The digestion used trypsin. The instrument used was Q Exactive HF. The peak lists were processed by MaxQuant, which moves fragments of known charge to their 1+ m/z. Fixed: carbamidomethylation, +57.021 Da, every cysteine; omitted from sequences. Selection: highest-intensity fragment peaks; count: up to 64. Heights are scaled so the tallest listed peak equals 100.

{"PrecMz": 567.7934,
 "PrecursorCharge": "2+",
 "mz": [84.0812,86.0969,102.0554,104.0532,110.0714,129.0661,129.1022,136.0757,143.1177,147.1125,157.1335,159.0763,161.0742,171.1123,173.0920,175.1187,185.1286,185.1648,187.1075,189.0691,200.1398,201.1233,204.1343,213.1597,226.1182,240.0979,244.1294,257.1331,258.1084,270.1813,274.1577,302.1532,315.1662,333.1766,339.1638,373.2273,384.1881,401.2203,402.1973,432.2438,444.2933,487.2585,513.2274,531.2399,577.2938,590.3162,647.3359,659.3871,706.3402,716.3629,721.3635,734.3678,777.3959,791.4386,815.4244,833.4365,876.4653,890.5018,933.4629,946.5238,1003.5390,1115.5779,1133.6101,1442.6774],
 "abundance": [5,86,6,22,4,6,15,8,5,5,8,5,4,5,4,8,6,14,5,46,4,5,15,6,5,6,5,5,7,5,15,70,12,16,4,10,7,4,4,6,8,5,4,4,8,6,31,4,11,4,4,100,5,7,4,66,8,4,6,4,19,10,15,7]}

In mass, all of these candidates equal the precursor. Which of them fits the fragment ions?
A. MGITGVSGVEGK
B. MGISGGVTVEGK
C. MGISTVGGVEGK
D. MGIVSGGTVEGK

Choose D, MGIVSGGTVEGK. b and y ions matched: 9 for A, 9 for B, 9 for C and 13 for D.

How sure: 99%
Interpreted peaks: 84.0812 -> imm K-NH3, 86.0969 -> imm L/I, 102.0554 -> imm E, 104.0532 -> imm M, 129.1022 -> y1-H2O, 143.1177 -> internal GI-CO, 147.1125 -> y1, 159.0763 -> internal GT, 161.0742 -> a2, 171.1123 -> internal GI, 185.1648 -> internal IV-CO, 187.1075 -> y2-NH3, 189.0691 -> b2, 201.1233 -> internal TV, 204.1343 -> y2, 213.1597 -> internal IV, 226.1182 -> internal VSG-H2O, 244.1294 -> internal VSG, 270.1813 -> internal GIV, 274.1577 -> a3, 302.1532 -> b3, 315.1662 -> y3-H2O, 333.1766 -> y3, 373.2273 -> a4, 401.2203 -> b4, 432.2438 -> y4, 590.3162 -> y6, 647.3359 -> y7, 716.3629 -> y8-H2O, 734.3678 -> y8, 815.4244 -> y9-H2O, 833.4365 -> y9, 946.5238 -> y10, 1003.5390 -> y11